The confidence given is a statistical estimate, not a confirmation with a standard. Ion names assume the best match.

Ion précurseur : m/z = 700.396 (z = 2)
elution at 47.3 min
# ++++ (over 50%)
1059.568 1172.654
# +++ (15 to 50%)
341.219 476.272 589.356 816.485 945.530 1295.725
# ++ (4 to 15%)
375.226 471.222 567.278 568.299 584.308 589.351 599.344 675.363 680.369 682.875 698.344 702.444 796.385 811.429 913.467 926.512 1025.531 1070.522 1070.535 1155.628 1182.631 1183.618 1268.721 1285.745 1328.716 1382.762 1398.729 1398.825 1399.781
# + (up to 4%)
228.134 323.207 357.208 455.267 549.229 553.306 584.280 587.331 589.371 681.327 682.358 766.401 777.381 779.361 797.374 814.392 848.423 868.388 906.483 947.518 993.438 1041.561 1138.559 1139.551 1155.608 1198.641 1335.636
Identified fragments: y3 +EVK at 375.23 | y4 +T at 476.27 | y5 +L at 589.36 | y6 +I at 702.44 | y7 +N at 816.49 | y8 +E at 945.53 | y9 +N at 1059.57 | y10 +L at 1172.65 | y11 +L at 1285.75 | b2 +NL at 228.13 | b3 +L at 341.22 | b4 +N at 455.27 | b5 +E at 584.31 | b6 +N at 698.34 | b7 +I at 811.43 | y3-H2O at 357.21 | y9-H2O at 1041.56 | y10-NH3 at 1155.63 | y11-NH3 at 1268.72 | b3-H2O at 323.21 | b5-NH3 at 567.28 | b6-NH3 at 681.33 | prec at 1399.78 | LNEN internal at 471.22
Peptide: NLLNENILTEVK
ID confidence: almost certain, 99%
Runners-up: none close
Molecular formula: C61H106N16O21
Explained intensity: 67%
Backbone bonds with an ion: 9 of 11
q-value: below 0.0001
Source protein: Uncharacterized protein (D1632_16755, A0A3M7L7H2)
Taxon: Chryseobacterium nematophagum
Observed mass: 1398.777 Da
Residues whose order the peaks leave open: E10-K12

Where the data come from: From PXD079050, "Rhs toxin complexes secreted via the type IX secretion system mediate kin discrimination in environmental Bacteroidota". Sample from Chryseobacterium nematophagum. Overnight culture supernatants were filtered and proteins precipitated with TCA, then digested with trypsin by FASP. Peptides were run by nanoLC on a C18 Aurora column coupled to a timsTOF HT in DDA-PASEF mode. Sample conditions: material: culture supernatant (secreted proteins); time: overnight culture; extract: TCA precipitation. Digest: trypsin. Acquisition was done on timsTOF HT.